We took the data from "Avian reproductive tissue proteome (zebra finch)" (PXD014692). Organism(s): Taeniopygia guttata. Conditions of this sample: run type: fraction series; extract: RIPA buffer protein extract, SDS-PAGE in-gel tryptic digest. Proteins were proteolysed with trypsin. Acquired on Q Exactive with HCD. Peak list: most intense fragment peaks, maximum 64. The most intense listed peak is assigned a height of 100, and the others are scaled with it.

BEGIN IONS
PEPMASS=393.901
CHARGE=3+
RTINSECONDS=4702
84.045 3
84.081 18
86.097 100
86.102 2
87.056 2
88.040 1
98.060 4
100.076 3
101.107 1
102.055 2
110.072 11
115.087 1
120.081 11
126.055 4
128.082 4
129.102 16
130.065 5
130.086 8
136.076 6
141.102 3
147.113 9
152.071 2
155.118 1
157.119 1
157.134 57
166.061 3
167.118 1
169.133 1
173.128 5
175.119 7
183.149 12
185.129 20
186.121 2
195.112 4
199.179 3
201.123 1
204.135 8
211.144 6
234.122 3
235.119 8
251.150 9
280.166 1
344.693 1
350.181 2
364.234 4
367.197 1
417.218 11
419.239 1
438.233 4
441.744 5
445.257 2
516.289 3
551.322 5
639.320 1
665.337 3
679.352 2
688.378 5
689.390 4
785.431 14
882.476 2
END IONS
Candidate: AIIPPHLAYGK [99%]
Mods: none
Theoretical neutral mass: 1178.6812 Da
Backbone bonds with an ion: 9 of 10
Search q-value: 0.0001
Species: Taeniopygia guttata
Measured neutral mass: 1178.681 Da
Order not fixed by the main ion series: A1-I2
Labelled peaks:
* 147.113 = y1
* 204.135 = y2
* 367.197 = y3
* 438.233 = y4
* 551.322 = y5
* 688.378 = y6
* 344.693 = y6^2
* 785.431 = y7
* 882.476 = y8
* 441.744 = y8^2
* 185.129 = b2
* 129.102 = y1-H2O
* 130.086 = y1-NH3
* 167.118 = b2-H2O
* 157.134 = a2
* 183.149 = internal-IP-CO
* 195.112 = internal-PP
* 211.144 = internal-IP
* 235.119 = internal-PH
* 251.150 = internal-HL
* 419.239 = internal-PHLA
* 445.257 = internal-IPPH
* 516.289 = internal-PPHLA
* 639.320 = internal-PHLAYG
* 679.352 = internal-PPHLAY
* 84.081 = K-NH3 immonium
* 86.097 = L/I immonium
* 101.107 = K immonium
* 110.072 = H immonium
* 136.076 = Y immonium